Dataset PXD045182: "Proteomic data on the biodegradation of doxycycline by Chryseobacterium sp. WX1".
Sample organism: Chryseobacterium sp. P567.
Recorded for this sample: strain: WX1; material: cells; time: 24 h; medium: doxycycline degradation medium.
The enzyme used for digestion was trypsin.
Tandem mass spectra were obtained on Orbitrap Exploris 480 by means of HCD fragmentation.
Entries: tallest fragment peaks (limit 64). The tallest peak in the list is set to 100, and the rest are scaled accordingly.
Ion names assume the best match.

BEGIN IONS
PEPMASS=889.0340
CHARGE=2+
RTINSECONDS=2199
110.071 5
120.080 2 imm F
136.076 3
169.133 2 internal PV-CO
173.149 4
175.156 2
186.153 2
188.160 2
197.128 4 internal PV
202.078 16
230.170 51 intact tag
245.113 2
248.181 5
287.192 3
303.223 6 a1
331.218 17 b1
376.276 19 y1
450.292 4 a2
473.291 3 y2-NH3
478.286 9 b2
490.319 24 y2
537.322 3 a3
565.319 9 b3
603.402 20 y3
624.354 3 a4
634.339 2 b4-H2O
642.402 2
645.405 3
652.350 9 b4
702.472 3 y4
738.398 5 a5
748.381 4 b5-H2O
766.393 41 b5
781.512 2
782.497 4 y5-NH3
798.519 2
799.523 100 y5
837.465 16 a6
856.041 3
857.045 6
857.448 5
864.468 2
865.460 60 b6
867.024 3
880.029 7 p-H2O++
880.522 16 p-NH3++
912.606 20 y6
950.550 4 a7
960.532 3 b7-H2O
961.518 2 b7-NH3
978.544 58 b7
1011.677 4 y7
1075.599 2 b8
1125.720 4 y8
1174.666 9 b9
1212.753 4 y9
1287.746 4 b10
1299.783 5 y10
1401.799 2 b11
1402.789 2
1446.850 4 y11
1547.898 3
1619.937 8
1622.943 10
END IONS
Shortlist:
1. [TMT6plex]-TFSSNVIPVINK[TMT6plex], probability 0.99
Mods: a TMT 6/10/11-plex tag on the N-terminus and a TMT 6/10/11-plex tag on K12
Calculated mass: 1776.0551 Da
Precursor mass error: -0.9 ppm
Explained intensity: 86%
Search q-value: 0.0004
Precursor neutral mass: 1776.053 Da